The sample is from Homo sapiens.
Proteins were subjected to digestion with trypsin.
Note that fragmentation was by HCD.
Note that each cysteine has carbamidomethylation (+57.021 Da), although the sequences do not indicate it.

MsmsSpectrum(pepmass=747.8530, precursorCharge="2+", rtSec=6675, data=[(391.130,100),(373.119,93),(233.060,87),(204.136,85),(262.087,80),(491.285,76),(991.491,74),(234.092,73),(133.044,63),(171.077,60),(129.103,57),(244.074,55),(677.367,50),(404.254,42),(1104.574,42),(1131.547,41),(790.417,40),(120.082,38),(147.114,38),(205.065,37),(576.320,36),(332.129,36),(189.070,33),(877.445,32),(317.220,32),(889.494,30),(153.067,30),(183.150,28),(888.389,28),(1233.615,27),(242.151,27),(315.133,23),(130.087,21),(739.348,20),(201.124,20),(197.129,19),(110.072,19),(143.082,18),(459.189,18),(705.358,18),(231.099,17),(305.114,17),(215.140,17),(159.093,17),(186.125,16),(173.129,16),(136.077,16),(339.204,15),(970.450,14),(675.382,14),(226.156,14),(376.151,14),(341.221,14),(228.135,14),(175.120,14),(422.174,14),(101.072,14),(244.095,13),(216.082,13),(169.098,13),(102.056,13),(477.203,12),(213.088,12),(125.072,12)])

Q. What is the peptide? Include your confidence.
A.
1. CTELNQ[+0.9840]AWSSLGK	95%

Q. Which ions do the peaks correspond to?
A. 102.056 = immonium E, 129.103 = y1-H2O, 130.087 = y1-NH3, 133.044 = a1, 147.114 = y1, 159.093 = immonium W, 173.129 = int. SL-CO, 186.125 = y2-H2O, 201.124 = int. SL, 204.136 = y2, 213.088 = int. TE-H2O, 228.135 = int. LN, 231.099 = int. TE, 234.092 = a2, 244.074 = b2-H2O, 244.095 = int. NQ[+0.9840], 262.087 = b2, 315.133 = int. NQ[+0.9840]A, 317.220 = y3, 373.119 = b3-H2O, 391.130 = b3, 404.254 = y4, 491.285 = y5, 677.367 = y6, 877.445 = y8, 991.491 = y9, 1104.574 = y10, 1233.615 = y11

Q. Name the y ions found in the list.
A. y1, y2, y3, y4, y5, y6, y8, y9, y10 and y11.

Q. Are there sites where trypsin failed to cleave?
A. No missed cleavages.

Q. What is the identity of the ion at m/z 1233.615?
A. At m/z 1233.615: y11, corresponding to the last 11 residues (ELNQAWSSLGK), charge 1+.